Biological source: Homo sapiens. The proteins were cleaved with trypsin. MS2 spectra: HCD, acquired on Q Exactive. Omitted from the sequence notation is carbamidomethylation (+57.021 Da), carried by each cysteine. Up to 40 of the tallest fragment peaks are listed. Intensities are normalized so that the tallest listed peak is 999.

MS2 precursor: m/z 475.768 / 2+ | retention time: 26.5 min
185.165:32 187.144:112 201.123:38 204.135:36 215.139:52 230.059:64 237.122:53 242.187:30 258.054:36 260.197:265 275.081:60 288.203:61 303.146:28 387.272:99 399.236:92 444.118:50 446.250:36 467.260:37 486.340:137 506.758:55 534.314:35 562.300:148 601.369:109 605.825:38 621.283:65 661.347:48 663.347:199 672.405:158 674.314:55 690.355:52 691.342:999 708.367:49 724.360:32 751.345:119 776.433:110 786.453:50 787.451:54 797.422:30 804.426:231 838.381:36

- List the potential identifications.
  1) KGVNYEIK 0.90

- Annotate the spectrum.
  [(260.20, "y2"), (399.24, "b4"), (562.30, "b5"), (691.34, "b6"), (804.43, "b7"), (242.19, "y2-H2O"), (674.31, "b6-NH3"), (663.35, "a6"), (776.43, "a7"), (467.26, "p-NH3^2+")]

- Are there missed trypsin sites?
  Cleavage was missed after K1, for a total of 1.